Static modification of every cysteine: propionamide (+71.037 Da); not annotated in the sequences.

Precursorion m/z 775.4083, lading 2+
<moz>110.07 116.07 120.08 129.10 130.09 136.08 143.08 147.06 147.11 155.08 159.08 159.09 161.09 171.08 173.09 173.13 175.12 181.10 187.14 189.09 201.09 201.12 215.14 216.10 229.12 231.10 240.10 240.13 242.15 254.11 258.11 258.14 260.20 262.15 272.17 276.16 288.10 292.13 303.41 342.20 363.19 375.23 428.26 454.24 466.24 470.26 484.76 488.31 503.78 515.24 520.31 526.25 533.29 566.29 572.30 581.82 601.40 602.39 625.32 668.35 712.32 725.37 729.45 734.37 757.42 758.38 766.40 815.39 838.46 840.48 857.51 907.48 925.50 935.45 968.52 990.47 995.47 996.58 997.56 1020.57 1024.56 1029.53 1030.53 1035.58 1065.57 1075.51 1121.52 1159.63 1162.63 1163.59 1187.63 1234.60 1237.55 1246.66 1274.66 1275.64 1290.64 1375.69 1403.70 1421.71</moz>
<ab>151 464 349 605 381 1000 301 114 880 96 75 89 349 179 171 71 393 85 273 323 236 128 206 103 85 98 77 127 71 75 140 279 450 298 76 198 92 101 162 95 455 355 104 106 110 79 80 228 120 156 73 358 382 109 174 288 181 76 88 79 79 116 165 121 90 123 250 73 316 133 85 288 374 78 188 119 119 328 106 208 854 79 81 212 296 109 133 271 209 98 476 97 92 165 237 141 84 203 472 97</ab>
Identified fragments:
| m/z | ion |
|---|---|
| 147.11 | y1 +K |
| 276.16 | y2 +E |
| 363.19 | y3 +S |
| 526.25 | y4 +Y |
| 625.32 | y5 +V |
| 1035.58 | y9 |
| 288.10 | b2 +[Acetyl]-AC |
| 515.24 | b4 +AR |
| 838.46 | b7 +PLI |
| 925.50 | b8 +S |
| 1024.56 | b9 +V |
| 1187.63 | b10 +Y |
| 1274.66 | b11 +S |
| 1403.70 | b12 +E |
| 129.10 | y1-H2O |
| 130.09 | y1-NH3 |
| 258.14 | y2-H2O |
| 907.48 | b8-H2O |
| 454.24 | b8-H2O^2 |
| 503.78 | b9-H2O^2 |
| 1159.63 | a10 |
| 1246.66 | a11 |
| 766.40 | prec-H2O^2 |
| 136.08 | imm Y |
Sequences that fit:
#1 [Acetyl]-ACARPLISVYSEK, 99%
Monoisotopic mass: 1548.7970 Da
Explained intensity: 41%
Bond coverage: 8 of 12
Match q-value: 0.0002
Species: Homo sapiens
Measured neutral mass: 1548.802 Da

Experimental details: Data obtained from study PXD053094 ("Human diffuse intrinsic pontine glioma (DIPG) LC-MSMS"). Organism: Homo sapiens. Sample conditions: material: anti-Flag immunoprecipitate from whole-cell lysate; extract: Flag affinity pull-down, SDS-PAGE gel bands. The proteins underwent trypsin digestion. The spectra come from Q Exactive HF, and fragmentation was by HCD.